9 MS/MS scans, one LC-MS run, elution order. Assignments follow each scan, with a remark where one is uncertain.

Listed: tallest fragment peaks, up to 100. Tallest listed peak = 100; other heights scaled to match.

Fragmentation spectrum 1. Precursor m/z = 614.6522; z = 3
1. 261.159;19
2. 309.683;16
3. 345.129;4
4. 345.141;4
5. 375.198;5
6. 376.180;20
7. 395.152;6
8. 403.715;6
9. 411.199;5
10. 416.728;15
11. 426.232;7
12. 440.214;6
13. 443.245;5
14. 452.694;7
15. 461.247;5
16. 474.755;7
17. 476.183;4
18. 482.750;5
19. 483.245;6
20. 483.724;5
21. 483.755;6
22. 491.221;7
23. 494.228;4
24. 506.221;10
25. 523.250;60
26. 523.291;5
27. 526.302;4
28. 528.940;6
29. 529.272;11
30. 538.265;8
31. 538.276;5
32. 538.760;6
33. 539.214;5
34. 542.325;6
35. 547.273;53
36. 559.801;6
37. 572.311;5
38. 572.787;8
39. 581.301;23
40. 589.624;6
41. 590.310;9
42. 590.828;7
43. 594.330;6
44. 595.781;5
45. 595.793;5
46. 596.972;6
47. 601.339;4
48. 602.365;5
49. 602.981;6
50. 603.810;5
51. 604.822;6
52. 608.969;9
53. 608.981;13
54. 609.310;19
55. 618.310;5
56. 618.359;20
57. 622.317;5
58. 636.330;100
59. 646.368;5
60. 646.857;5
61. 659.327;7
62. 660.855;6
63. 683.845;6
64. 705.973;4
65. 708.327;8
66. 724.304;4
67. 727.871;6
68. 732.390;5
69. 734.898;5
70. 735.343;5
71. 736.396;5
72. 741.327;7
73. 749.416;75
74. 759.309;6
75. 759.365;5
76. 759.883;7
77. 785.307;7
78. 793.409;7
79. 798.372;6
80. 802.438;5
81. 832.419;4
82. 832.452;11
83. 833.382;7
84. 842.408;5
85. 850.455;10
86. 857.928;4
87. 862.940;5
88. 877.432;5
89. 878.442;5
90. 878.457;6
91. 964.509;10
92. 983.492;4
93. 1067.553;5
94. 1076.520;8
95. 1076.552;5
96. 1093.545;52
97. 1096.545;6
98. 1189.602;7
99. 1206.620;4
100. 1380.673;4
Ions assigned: y2 +NK 261.159 | y3 +N(+0.98) 376.180 | y4 +F 523.250 | y5 +I 636.330 | y7 +EI 878.457 | y12 1380.673 | y13^2+ +H 759.365 | b6 618.359 | b6^2+ 309.683 | b7 +M 749.416 | b8 +T 850.455 | b9 +N 964.509 | b9^2+ 482.750 | b10 +E 1093.545 | b10^2+ 547.273 | b11 +I 1206.620 | b11^2+ 603.810 | y4-NH3 506.221 | b6-NH3 601.339 | b7-NH3 732.390 | b8-H2O 832.452 | b8-H2O^2+ 416.728 | b10-NH3 1076.520 | b10-H2O^2+ 538.276 | b10-NH3^2+ 538.760 | b11-NH3 1189.602 | precursor-NH3^3+ 608.981 | internal TNE 345.141 | precursor-NH3^3+ iso1 609.310
Possible identities:
1. KPVHGVMTNEIIFN(+0.98)NK (0.65)
2. KPVHGVMTNEIIFNN(+0.98)K (0.35)
Protein match: Mucin-5AC (MUC5AC, P98088)
Residues: 4993-5008
Taxon: Homo sapiens

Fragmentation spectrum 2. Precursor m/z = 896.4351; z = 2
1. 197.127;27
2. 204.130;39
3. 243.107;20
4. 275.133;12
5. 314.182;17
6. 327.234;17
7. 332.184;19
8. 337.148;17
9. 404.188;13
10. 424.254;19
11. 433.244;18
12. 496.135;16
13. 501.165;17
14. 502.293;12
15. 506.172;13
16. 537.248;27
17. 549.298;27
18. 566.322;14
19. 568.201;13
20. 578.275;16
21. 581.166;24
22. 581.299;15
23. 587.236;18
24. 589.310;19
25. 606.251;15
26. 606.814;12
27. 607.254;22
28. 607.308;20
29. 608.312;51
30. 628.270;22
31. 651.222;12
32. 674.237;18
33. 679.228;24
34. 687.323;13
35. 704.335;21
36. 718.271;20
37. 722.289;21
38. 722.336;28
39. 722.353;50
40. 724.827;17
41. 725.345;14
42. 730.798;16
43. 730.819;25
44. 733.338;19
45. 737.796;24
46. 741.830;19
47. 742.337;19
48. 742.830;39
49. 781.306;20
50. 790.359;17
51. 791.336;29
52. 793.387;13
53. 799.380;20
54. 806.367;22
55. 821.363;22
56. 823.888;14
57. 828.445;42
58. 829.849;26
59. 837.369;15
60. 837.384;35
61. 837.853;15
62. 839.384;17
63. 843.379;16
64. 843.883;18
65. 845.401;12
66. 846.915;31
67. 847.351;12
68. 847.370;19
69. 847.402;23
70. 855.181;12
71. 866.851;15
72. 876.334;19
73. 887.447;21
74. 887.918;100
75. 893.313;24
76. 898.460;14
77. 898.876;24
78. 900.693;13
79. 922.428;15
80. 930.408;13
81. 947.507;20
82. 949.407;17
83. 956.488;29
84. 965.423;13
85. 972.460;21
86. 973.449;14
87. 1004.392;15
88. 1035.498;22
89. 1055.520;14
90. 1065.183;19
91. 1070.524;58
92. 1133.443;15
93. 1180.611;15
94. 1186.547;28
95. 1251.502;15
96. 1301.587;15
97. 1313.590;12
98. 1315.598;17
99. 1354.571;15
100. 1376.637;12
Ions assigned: y2 +GK 204.130 | y3 +Q 332.184 | y5 +QF 607.308 | y6 +N(+0.98) 722.353 | y7 +D 837.369 | y8 +Q 965.423 | y11 +QNF 1354.571 | y12^2+ +Q 741.830 | y14^2+ +PL 846.915 | b2 +VP 197.127 | b5 +LQQ 566.322 | b9 1070.524 | b11 +N(+0.98)Q 1313.590 | y3-H2O 314.182 | b5-NH3 549.298 | precursor-H2O^2+ 887.447 | precursor-NH3^2+ 887.918 | internal QFQ 404.188 | internal PLQQN 581.299 | y12^2+ iso1 742.337
Possible identities:
1. VPLQQNFQDN(+0.98)QFQGK (0.95)
Matched intensity: 26%
Protein match: Neutrophil gelatinase-associated lipocalin (LCN2, P80188)
Residues: 36-50
Taxon: Homo sapiens
Stretches of unproven order: N6-F7, G14-K15

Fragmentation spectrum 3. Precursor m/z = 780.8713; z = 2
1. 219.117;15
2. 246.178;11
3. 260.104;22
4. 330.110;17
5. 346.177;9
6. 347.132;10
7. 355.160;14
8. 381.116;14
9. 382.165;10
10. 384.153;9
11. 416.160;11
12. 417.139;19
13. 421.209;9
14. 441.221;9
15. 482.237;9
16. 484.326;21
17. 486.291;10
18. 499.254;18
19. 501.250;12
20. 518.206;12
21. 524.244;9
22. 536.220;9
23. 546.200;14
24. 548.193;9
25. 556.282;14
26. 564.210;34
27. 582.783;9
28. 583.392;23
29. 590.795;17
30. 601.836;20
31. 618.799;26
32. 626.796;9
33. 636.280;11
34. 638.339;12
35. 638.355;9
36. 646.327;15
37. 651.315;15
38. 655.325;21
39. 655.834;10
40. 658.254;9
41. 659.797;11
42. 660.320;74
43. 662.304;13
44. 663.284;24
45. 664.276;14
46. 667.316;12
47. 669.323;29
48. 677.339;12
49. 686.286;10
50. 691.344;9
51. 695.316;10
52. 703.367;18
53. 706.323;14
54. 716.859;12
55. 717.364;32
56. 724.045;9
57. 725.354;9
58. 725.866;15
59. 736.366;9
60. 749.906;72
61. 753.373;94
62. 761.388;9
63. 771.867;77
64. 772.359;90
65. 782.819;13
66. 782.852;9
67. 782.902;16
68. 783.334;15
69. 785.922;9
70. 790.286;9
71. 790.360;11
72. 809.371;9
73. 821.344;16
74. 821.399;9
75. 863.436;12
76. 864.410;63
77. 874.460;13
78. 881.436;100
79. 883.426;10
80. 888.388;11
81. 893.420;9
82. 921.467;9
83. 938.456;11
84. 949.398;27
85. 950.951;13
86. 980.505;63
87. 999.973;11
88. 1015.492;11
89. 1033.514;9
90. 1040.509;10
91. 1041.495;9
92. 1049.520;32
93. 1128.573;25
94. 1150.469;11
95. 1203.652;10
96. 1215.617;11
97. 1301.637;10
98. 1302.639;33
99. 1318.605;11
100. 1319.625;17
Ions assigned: y2 +VK 246.178 | y6 638.355 | y7 +N(+0.98) 753.373 | y8 +Q 881.436 | y8^2+ 441.221 | y9 +V 980.505 | y12 +SSF 1301.637 | y12^2+ 651.315 | b2 +QM 260.104 | b3 +S 347.132 | y7-NH3 736.366 | y8-H2O 863.436 | y8-NH3 864.410 | y9-NH3^2+ 482.237 | b3-NH3 330.110 | b4-H2O 416.160 | b4-NH3 417.139 | b5-NH3 564.210 | b6-H2O 662.304 | b6-NH3 663.284 | b7-H2O 790.360 | b11-H2O 1150.469 | precursor-H2O^2+ 771.867 | precursor-NH3^2+ 772.359 | internal SSFV 421.209
Possible identities:
1. QMSSFVQN(+0.98)GSTFVK (0.98)
Matched intensity: 40%
Protein match: Glycogen debranching enzyme (AGL, P35573)
Residues: 1025-1038
Taxon: Homo sapiens
Stretches of unproven order: Q1-M2, S4-F5, G9-F12, V13-K14

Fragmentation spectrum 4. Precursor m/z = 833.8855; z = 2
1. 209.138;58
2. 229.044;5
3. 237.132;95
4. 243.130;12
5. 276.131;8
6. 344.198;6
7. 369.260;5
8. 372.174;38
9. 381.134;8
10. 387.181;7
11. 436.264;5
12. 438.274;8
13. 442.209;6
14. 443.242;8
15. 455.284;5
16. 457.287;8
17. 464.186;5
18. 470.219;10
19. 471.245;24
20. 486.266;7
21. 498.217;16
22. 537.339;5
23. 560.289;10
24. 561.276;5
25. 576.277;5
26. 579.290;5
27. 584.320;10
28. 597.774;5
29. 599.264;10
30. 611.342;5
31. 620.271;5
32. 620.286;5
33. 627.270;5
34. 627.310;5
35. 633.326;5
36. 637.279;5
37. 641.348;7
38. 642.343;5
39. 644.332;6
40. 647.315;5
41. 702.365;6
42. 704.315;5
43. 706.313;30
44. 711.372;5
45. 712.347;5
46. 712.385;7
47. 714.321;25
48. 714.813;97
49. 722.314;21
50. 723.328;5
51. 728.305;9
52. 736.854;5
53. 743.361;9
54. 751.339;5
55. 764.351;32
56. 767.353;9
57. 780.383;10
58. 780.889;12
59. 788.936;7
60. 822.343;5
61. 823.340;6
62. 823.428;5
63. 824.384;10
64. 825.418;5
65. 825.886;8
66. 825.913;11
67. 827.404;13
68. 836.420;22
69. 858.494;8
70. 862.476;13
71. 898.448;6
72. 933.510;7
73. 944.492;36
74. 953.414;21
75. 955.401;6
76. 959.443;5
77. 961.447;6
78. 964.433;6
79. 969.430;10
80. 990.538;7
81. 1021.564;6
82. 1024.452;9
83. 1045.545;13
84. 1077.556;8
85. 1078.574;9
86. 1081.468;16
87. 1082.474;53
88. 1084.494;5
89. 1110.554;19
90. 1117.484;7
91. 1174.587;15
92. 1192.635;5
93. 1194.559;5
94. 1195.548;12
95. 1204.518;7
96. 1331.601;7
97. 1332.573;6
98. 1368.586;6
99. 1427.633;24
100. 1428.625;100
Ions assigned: y10 1082.474 | b5 584.320 | b6 +G 641.348 | b7 +A 712.385 | b8 +D 827.404 | b9 +A 898.448 | y11-CH4SO 1174.587 | b14-H2O^2+ 751.339 | precursor-H2O^2+ 824.384
Possible identities:
1. ALENRGADASM(+15.99)AC(+57.02)RK picked at isotope +1 (0.25)

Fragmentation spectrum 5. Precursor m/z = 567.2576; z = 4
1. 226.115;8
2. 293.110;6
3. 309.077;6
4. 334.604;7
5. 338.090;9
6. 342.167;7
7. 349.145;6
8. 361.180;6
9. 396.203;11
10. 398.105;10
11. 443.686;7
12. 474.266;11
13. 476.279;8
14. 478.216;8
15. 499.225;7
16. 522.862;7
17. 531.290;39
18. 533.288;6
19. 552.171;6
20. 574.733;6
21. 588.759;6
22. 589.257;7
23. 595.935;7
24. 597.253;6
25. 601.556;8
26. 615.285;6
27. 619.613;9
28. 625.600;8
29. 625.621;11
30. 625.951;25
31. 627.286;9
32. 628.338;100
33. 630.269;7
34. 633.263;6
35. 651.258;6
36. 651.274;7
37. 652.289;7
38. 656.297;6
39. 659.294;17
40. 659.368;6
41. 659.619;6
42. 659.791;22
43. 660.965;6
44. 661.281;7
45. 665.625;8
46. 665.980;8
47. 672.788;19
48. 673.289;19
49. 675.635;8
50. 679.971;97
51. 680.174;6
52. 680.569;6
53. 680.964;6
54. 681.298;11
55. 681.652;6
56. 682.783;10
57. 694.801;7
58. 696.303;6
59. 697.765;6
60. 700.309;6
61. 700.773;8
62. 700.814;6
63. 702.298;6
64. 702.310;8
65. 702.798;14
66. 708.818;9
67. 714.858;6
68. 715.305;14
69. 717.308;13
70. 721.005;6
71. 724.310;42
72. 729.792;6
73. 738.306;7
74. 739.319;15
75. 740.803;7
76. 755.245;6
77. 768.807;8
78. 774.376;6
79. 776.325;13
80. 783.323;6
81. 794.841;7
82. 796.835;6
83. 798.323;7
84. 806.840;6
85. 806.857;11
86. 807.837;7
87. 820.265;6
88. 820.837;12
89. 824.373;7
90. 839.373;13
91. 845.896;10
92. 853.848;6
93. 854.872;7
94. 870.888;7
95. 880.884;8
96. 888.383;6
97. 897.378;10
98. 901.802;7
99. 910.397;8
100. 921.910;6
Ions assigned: no ion series assigned
Possible identities: unidentified

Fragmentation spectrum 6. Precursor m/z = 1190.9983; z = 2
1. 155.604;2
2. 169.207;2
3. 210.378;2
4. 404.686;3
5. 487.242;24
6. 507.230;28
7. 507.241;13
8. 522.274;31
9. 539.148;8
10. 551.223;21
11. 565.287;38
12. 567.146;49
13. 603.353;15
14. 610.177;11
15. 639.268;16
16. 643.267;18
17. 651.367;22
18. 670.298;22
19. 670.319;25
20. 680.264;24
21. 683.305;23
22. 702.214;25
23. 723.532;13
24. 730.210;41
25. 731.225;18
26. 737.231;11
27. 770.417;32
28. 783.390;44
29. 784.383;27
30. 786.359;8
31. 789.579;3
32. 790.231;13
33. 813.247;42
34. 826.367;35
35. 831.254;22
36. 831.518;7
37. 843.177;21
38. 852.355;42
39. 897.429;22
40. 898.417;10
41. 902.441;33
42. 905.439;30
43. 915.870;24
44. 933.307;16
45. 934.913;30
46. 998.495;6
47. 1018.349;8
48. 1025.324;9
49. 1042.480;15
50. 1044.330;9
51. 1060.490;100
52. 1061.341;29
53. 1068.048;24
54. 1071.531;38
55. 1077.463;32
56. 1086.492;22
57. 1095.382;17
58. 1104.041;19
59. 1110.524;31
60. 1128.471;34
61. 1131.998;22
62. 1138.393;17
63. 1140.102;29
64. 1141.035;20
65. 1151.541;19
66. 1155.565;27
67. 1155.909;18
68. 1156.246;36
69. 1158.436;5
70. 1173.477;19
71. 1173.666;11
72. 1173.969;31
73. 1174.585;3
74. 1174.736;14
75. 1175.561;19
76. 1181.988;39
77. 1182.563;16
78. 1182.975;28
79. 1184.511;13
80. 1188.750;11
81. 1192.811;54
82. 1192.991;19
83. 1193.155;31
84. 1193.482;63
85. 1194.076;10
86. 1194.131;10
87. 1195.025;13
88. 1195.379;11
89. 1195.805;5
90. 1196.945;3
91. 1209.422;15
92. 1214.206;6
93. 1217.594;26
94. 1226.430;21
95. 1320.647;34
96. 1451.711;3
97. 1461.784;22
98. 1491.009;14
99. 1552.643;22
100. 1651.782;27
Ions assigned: y5 507.241 | y6 +Y 670.298 | y7 +L 783.390 | y8 +N 897.429 | y9 +Y 1060.490 | y11 +FL 1320.647 | y14 +TTE 1651.782 | b4 567.146 | b5 +Y 730.210 | b6 +T 831.254 | b8 +TE 1061.341 | y9-H2O 1042.480 | y10-H2O 1155.565 | b6-H2O 813.247 | a5 702.214 | precursor-H2O^2+ 1181.988
Possible identities:
1. C(+47.98)HDYYTTEFLYNLYSSEGK (0.85)
Matched intensity: 25%
Protein match: ATP-dependent 6-phosphofructokinase, liver type (PFKL, P17858)
Residues: 630-648
Taxon: Homo sapiens
Stretches of unproven order: C1-Y4, T7-E8, F9-L10, S15-K19

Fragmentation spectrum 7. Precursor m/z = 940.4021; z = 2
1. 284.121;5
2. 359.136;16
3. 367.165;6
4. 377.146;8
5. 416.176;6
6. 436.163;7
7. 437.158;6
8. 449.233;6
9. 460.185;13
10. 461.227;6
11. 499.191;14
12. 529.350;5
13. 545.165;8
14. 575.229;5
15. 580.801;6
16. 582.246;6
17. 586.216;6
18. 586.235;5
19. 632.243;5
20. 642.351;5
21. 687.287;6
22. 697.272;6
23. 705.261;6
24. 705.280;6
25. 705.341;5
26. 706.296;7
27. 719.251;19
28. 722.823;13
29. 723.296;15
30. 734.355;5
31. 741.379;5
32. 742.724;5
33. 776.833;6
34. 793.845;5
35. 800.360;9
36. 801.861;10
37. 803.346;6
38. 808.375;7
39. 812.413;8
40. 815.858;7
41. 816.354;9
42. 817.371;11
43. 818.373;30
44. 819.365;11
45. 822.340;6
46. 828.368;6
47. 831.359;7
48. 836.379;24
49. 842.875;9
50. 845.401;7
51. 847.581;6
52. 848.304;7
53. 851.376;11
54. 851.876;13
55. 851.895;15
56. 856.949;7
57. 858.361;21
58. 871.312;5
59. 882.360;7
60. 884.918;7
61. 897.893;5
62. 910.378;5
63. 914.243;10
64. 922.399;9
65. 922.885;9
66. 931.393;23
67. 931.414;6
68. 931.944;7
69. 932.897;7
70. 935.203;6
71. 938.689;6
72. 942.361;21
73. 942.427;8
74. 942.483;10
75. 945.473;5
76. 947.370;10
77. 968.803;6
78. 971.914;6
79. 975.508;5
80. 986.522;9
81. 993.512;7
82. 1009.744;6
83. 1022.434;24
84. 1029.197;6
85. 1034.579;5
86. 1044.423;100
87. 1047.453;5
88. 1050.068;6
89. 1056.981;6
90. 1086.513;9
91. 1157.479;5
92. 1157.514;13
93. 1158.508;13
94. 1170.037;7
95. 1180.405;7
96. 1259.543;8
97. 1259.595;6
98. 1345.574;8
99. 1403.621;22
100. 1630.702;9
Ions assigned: y3 +WAC(+57.02) 436.163 | y6 +GGF 697.272 | y7 +E(+21.98) 848.304 | y8 +V 947.370 | y9 +P 1044.423 | y10 +L 1157.514 | y12 +ST 1345.574 | b4 377.146 | b8 723.296 | b9 +L 836.379 | b16 1630.702 | b4-H2O 359.136 | b5-H2O 460.185 | b8-H2O 705.280 | b9-H2O 818.373 | precursor-H2O^2+ 931.393 | y10 iso1 1158.508
Possible identities:
1. SGMTTGSTLPVEGGFWAC(+57.02) plus a sodium ion in place of a proton (+21.982 Da), site not determined (0.90)
Protein match: L-xylulose reductase (DCXR, Q7Z4W1)
Residues: 227-244
Taxon: Homo sapiens

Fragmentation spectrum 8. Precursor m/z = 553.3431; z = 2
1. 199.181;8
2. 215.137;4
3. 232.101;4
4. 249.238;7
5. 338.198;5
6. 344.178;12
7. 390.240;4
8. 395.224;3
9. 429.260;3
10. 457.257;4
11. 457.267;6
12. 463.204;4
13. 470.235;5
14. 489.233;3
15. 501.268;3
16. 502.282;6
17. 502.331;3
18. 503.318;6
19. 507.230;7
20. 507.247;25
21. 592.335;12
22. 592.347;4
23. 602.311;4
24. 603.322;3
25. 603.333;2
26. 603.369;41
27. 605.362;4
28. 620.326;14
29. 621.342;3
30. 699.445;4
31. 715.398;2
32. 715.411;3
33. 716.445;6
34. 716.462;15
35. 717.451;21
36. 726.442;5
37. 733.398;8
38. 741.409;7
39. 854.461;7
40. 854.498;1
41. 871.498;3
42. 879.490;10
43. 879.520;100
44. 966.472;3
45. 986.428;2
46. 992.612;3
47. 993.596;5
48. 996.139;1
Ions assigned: y4 502.331 | y5 +T 603.369 | y6 +I 716.462 | y7 +Y 879.520 | y8 +I 992.612 | b3 +LIY 390.240 | b4 +I 503.318 | b6-H2O 715.398 | a2 199.181 | internal ITEL 457.267 | internal YITE 507.247
Possible identities:
1. LIYITELLK (0.99)
Matched intensity: 51%
Protein match: Apolipoprotein B-100 (APOB, P04114)
Residues: 4532-4540
Taxon: Homo sapiens
Specificity: one end was not made by the enzyme
Stretches of unproven order: E6-K9

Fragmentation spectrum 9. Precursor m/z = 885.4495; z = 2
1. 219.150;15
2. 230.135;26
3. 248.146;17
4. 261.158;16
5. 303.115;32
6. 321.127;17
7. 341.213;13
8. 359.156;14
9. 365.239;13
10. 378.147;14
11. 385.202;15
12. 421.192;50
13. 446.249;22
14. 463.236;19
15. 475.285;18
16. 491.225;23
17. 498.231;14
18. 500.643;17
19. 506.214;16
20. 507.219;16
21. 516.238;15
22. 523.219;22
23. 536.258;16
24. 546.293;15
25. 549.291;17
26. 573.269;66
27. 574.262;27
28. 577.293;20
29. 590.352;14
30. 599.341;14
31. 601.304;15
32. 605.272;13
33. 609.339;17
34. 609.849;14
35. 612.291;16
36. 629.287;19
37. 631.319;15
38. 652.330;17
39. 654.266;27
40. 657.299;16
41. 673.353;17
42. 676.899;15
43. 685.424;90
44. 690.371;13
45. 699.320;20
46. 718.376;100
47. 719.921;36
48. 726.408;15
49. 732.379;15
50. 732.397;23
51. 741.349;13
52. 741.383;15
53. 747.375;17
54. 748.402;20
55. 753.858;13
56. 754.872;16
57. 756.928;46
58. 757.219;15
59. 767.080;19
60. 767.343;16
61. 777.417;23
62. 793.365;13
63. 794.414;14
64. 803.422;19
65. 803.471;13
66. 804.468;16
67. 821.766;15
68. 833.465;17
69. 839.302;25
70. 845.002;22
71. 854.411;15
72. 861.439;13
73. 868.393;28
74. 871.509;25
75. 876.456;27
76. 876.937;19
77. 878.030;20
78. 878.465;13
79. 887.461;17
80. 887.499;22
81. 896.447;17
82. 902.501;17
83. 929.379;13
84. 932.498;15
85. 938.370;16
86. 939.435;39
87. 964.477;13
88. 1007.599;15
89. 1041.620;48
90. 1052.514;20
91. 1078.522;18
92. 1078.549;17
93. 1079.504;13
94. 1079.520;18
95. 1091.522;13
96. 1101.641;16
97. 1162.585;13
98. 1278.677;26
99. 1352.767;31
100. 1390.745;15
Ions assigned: y4 523.219 | y5 +M 654.266 | y6 +L 767.343 | y7 +T 868.393 | y8 +A 939.435 | y9 +L 1052.514 | b7 718.376 | b9 +LA 902.501 | y14-NH3^2+ 753.858 | b5-H2O 516.238 | a2 219.150 | precursor-H2O^2+ 876.456 | precursor-NH3^2+ 876.937
Possible identities:
1. VFATDAILATLMSC(+57.02)TR (0.60)

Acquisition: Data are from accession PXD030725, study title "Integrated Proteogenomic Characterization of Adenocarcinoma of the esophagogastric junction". The biological source of the sample is Homo sapiens. Conditions of this sample: material: esophagogastric junction tissue. Proteolysis was carried out with trypsin. The peptides were measured on autoflex.